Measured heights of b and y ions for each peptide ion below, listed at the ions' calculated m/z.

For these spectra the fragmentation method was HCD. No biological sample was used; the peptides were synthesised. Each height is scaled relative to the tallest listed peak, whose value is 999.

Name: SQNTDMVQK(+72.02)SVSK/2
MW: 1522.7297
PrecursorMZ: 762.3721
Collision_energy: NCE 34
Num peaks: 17
147.1128 131 y1
216.0979 999 b2
234.1448 265 y2
330.1408 119 b3
333.2133 108 y3
420.2453 368 y4
431.1885 53 b4
546.2155 59 b5
620.3614 380 y5
654.8268 62 y11++
748.4199 471 y6
776.3243 29 b7
847.4883 393 y7
978.5289 377 y8
1093.5558 442 y9
1194.6035 296 y10
1308.6464 621 y11

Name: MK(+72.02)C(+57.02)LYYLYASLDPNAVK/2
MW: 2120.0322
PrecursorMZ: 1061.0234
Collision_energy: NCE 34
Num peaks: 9
147.1128 644 y1
317.2183 159 y3
332.1638 542 b2
528.3140 930 y5
643.3409 296 y6
1077.5575 214 y10
1190.6416 323 y11
1353.7048 999 y12
1629.8523 246 y14

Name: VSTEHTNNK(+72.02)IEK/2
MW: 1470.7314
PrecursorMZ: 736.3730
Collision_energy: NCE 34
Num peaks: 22
147.1128 574 y1
187.1077 207 b2
276.1554 719 y2
288.1554 106 b3
389.2395 286 y3
528.2776 651 y8++
542.2569 285 b9++
554.2569 184 b5
589.3555 205 y4
643.3228 182 y10++
655.3046 326 b6
686.8388 744 y11++
703.3985 145 y5
817.4414 469 y6
883.3904 417 b8
918.4891 991 y7
1055.5480 999 y8
1083.5065 697 b9
1184.5906 165 y9
1196.5906 242 b10
1285.6383 151 y10
1325.6332 169 b11